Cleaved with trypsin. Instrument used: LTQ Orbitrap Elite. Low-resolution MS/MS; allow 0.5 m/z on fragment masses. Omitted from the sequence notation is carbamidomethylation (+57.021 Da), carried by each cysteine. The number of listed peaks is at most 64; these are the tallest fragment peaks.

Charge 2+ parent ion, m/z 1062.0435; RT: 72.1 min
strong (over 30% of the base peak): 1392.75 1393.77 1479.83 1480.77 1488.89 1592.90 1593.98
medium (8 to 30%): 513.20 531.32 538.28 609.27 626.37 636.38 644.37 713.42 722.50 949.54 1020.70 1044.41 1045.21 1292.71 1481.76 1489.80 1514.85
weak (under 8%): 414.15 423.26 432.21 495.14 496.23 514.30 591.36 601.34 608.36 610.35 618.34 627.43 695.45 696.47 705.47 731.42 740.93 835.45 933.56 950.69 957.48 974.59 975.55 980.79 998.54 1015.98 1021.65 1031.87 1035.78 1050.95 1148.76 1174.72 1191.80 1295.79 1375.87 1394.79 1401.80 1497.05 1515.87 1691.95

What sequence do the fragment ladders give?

The 2+ precursor at m/z 1062.0435 corresponds to a neutral mass of 2122.072 Da.

y series, C-terminal end first, starting from the mass of water plus a proton (19.018):
y? 423.26: +404.24 = an unread stretch
y? 538.28: +115.02 = D
y? 609.27: +70.99 = A
y? 722.50: +113.23 = L/I
y? 835.45: +112.95 = L/I
y? 949.54: +114.09 = N
y? 1020.70: +71.16 = A
y? 1148.76: +128.06 = K/Q
y? 1295.79: +147.03 = F
y? 1392.75: +96.96 = P
y? 1479.83: +87.08 = S
y? 1592.90: +113.07 = L/I
y? 1691.95: +99.05 = V
Gap from the last y ion to MH+: 431.13 = an unread stretch

We read the b series from the N-terminus, starting from a proton (1.007):
b? 432.21: +431.20 = an unread stretch
b? 531.32: +99.11 = V
b? 644.37: +113.05 = L/I
b? 731.42: +87.05 = S
b? 975.55: +244.13 = possibly D + E, or F + P, or L/I + M, or M(+15.99) + P (order not shown)
b? 1174.72: +199.17 = possibly A + K/Q (order not shown)
b? 1401.80: +227.08 = possibly A + R, or K/Q + V, or L/I + N (order not shown)
b? 1514.85: +113.05 = L/I

These singly charged ions give only part of the sequence: [431.20 Da]VLSPF(K/Q)ANLLAD[404.24 Da]. L = Leu or Ile.

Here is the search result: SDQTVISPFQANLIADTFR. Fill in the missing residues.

431.20: SDQT, 431.165 by calculation
404.24: TFR, 404.217 by calculation
Its calculated mass is 2122.069 Da, and the precursor gives 2122.072.

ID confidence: confident
Matched peaks: b4-H2O at 414.15, y3 at 423.26, b4 at 432.21, b5-H2O at 513.20, b5 at 531.32, y4 at 538.28, y5-H2O at 591.36, y5 at 609.27, y5 isotope at 610.35, b6-H2O at 626.37, b6 at 644.37, y6-NH3 at 705.47, b7-H2O at 713.42, y6 at 722.50, b7 at 731.42, y7 at 835.45, y8 at 949.54, y8 isotope at 950.69, b9-H2O at 957.48, b9 at 975.55, y9 at 1020.70, y9 isotope at 1021.65, y10 at 1148.76, b11 at 1174.72, y11 at 1295.79, y12 at 1392.75, y12 isotope at 1393.77, b13 at 1401.80, y13 at 1479.83, y13 isotope at 1480.77, b14 at 1514.85, b14 isotope at 1515.87, y14 at 1592.90, y14 isotope at 1593.98, y15 at 1691.95